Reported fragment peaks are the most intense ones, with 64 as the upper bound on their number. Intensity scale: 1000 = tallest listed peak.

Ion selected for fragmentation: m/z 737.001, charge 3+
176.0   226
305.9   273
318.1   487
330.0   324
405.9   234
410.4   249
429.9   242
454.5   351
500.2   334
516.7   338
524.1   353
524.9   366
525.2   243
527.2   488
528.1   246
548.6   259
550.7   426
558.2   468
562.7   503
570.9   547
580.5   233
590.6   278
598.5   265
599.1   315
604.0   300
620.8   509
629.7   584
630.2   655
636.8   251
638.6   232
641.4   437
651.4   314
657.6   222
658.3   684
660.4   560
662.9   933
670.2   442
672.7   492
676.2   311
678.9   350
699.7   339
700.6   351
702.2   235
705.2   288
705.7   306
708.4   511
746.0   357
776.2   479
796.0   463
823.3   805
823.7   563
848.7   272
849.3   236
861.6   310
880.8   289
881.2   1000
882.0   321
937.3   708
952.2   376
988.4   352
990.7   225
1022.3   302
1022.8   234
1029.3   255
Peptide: M[Oxidation]STLDGGQSSM[Oxidation]LSSHPGSLER [90%]
Mods: oxidation on M1 and oxidation on M11
Calculated monoisotopic mass: 2207.9787 Da
Explained intensity: 17%
Backbone bonds with an ion: 7 of 20
Protein: Peptidase (H16_A3007, Q0K7D9)
Location: 215-235
Ions assigned: 881.2 [y(17)^2], 823.3 [y(16)^2], 937.3 [y(18)^2], 658.3 [y(6)], 620.8 [b(12)^2], 988.4 [y(19)^2], 702.2 [y(13)^2]

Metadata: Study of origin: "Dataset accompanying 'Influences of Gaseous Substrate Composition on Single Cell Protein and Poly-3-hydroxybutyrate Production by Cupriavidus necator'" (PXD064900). This one is from Cupriavidus necator H16. Conditions of this sample: strain: H16 (ATCC 17699); material: cell pellet; medium: defined minimal medium DSM 55 modified. Proteins were subjected to digestion with trypsin. Spectra were acquired on Orbitrap Fusion Lumos. Fragments were measured at unit resolution, so match them within 0.5 m/z.